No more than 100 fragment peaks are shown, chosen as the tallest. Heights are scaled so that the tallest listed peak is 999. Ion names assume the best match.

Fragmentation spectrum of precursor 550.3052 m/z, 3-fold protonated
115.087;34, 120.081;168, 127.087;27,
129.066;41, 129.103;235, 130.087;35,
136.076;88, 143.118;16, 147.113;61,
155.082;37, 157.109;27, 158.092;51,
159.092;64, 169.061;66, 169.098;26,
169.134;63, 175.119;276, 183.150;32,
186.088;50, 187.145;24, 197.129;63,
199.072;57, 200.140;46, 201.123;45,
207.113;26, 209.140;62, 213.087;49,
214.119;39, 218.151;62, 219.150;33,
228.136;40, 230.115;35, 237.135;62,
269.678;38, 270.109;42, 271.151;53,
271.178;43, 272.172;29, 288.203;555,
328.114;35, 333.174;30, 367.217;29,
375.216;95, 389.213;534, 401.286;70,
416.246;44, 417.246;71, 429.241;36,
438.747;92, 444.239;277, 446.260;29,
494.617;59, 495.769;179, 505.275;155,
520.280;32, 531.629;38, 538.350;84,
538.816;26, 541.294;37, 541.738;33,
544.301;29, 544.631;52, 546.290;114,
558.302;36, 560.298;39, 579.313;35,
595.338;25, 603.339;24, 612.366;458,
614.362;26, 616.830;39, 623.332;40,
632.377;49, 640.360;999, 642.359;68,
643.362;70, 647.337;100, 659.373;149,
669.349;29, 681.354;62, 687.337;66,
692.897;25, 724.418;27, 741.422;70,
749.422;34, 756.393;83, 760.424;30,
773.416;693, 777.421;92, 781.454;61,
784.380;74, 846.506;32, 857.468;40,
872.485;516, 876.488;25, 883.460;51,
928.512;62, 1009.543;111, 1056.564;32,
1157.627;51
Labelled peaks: y1 +R 175.119, y2 +I 288.203, y3 +E 417.246, y4 +E 546.290, y5 +I 659.373, y6 +N 773.416, y7 +V 872.485, y8 +H 1009.543, y8^2+ 505.275, y10^2+ +PV 603.339, b4 444.239, b5 +P 541.294, b5^2+ 271.151, b6 +V 640.360, b7 +H 777.421, b7^2+ 389.213, b8 +V 876.488, b8^2+ 438.747, b9^2+ +N 495.769, b11^2+ +IE 616.830, b12^2+ +E 681.354, y1-H2O 157.109, y1-NH3 158.092, y2-NH3 271.178, y6-NH3 756.393, b6-NH3 623.332, a4 416.246, a6 612.366, a7 749.422, precursor-H2O^3+ 544.301, precursor-NH3^3+ 544.631, int. VP-CO 169.134, int. VP 197.129, int. NI-CO 200.140, int. VH-CO 209.140, int. VN 214.119, int. NI 228.136, int. VH 237.135
Call: RMGVPVHVNIEEIR 0.99
Modified residues: none
Chemical formula: C71H121N23O20S
Intensity explained: 67%
Cleavages seen: 10 of 13
Observed mass: 1647.894 Da
Residues whose order the peaks leave open: R1-V4

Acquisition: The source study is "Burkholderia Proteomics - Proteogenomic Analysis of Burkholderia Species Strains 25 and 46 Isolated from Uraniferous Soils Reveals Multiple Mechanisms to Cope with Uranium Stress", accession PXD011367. Species sampled: Burkholderia sp. H5.7(2011). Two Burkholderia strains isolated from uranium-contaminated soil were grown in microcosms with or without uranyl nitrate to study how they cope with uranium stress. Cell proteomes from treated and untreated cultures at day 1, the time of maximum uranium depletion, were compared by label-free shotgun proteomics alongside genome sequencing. Sample details: strain: SRS-46; genome: SAMN08567954; material: cells; treatment: uranyl nitrate; dose: 1000 µM uranium; time: 1 day; medium: 4 M medium with 0.04% yeast extract. Enzyme: trypsin. The experiment used Q Exactive as its mass spectrometer.